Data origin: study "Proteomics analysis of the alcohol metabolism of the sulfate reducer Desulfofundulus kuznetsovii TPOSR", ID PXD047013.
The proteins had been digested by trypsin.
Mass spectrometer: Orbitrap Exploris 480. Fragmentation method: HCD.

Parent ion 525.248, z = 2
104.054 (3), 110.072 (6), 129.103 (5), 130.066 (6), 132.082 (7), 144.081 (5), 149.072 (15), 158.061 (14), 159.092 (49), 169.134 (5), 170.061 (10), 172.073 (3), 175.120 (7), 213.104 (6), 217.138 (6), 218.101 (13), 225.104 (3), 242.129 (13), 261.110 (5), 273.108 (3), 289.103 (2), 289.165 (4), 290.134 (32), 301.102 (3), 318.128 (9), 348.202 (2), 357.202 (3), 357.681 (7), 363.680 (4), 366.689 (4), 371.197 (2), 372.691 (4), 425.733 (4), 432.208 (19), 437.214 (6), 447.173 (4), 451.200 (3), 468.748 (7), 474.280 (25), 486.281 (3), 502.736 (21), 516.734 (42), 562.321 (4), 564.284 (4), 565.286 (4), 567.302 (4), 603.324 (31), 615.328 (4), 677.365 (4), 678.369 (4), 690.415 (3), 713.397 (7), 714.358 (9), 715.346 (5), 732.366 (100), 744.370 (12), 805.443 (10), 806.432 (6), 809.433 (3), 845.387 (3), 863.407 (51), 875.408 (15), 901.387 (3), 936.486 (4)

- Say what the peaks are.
  imm M 104.054
imm W 159.092
y1 175.120
y2 289.165
a2 290.134
b2 318.128
y6-18^2 357.681
y6^2 366.689
y7^2 432.208
b3 447.173
y4 474.280
precursor-17^2 516.734
y5 603.324
y6-18 714.358
y6-17 715.346
y6 732.366
y7 863.407

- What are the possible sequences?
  {"WMEEGKNR": "near certain, 99%"}

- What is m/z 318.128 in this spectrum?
  The ion at m/z 318.128 is b2, corresponding to the first 2 residues (WM), charge 1+.